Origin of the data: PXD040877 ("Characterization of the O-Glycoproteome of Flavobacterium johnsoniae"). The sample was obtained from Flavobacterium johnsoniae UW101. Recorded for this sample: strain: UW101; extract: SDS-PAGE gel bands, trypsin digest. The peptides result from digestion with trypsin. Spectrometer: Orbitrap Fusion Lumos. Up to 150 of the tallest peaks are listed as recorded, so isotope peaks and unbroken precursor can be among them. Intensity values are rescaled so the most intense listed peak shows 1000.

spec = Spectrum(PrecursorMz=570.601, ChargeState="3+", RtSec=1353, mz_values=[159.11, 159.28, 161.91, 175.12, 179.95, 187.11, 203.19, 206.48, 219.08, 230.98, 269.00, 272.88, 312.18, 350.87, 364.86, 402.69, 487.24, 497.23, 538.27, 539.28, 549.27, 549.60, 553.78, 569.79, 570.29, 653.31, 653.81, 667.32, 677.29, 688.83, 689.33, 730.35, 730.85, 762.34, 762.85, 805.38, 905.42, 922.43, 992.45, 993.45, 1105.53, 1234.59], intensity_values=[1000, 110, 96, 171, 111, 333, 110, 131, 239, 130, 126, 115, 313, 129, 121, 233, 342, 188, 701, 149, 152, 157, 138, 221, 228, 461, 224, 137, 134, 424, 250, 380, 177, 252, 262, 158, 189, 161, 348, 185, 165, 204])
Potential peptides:
1. SVM(+15.99)AAEISTHEPEHR [0.99]
Molecular formula: C70H112N22O26S; Intensity explained: 74%; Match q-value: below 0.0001; Protein match: Transcriptional regulator, Crp/Fnr family (Fjoh_1583, A5FJK7); Protein's organism: Flavobacterium johnsoniae; Measured neutral mass: 1708.781 Da; Stretches of unproven order: S1-V2, P12-E13
Marked peaks: 159.11 a2, 175.12 y1, 187.11 b2, 219.08 int M(+15.99)A, 312.18 y2, 402.69 y6^2, 538.27 y4, 539.28 y4 M+1, 549.27 parent-CH4SO^3, 549.60 parent-CH4SO^3 M+1, 653.31 y11^2, 653.81 y11^2 M+1, 667.32 y5, 688.83 y12^2, 689.33 y12^2 M+1, 730.35 y13-CH4SO^2, 730.85 y13-CH4SO^2 M+1, 762.34 y13^2, 762.85 y13^2 M+1, 805.38 b8, 905.42 y7, 992.45 y8, 993.45 y8 M+1, 1105.53 y9, 1234.59 y10